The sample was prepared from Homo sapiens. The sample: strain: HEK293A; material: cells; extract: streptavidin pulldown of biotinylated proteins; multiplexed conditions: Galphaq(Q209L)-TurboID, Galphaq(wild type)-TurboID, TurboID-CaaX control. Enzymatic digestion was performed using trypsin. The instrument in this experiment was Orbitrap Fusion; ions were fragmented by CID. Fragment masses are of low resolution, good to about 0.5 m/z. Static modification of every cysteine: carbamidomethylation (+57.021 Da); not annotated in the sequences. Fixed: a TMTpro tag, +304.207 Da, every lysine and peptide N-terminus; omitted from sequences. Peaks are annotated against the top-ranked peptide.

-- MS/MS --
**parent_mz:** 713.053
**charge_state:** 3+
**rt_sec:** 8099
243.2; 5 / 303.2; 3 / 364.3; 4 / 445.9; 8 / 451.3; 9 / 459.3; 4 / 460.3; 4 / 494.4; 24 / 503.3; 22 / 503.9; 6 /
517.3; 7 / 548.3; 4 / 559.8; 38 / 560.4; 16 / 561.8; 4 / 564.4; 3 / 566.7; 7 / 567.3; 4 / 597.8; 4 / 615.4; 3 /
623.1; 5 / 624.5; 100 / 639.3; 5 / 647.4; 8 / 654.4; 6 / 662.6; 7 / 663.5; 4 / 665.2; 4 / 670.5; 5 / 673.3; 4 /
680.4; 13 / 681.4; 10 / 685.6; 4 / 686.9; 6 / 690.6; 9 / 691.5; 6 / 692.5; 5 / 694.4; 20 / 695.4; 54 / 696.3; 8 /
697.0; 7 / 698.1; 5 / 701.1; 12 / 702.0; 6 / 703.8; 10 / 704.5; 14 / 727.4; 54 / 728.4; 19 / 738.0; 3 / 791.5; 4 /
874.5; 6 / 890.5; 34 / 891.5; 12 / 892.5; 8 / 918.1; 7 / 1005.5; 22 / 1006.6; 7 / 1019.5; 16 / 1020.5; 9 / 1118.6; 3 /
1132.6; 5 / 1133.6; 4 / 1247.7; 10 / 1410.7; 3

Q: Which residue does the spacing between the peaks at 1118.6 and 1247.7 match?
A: Gap of 129.1 observed, consistent with residue mass 129.0 for glutamate (E).

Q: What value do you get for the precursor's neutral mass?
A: The expression (m/z − 1.00728) × 3 evaluates to 2136.137 Da.

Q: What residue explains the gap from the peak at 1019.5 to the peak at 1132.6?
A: The step is 113.1; leucine or isoleucine (L/I) has residue mass 113.1 and matches it.

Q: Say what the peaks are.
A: 303.2 = y2, 517.3 = y4, 727.4 = y6, 364.3 = y6^2, 890.5 = y7, 445.9 = y7^2, 1019.5 = y8, 1132.6 = y9, 791.5 = b4, 1005.5 = b6, 503.3 = b6^2, 1118.6 = b7, 559.8 = b7^2, 1247.7 = b8, 624.5 = b8^2, 1410.7 = b9, 918.1 = b13^2, 874.5 = b5-H2O, 697.0 = b9-H2O^2, 728.4 = y6 isotope, 891.5 = y7 isotope, 1006.6 = b6 isotope, 1020.5 = y8 isotope, 1133.6 = y9 isotope

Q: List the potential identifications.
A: LEDETILEYPIDVQR (99%)

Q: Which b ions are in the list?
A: b4, b6, b7, b8, b9 and b13.

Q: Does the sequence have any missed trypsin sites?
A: No, none.

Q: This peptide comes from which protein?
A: Unconventional myosin-Vb (MYO5B, Q9ULV0), residues 42 to 56.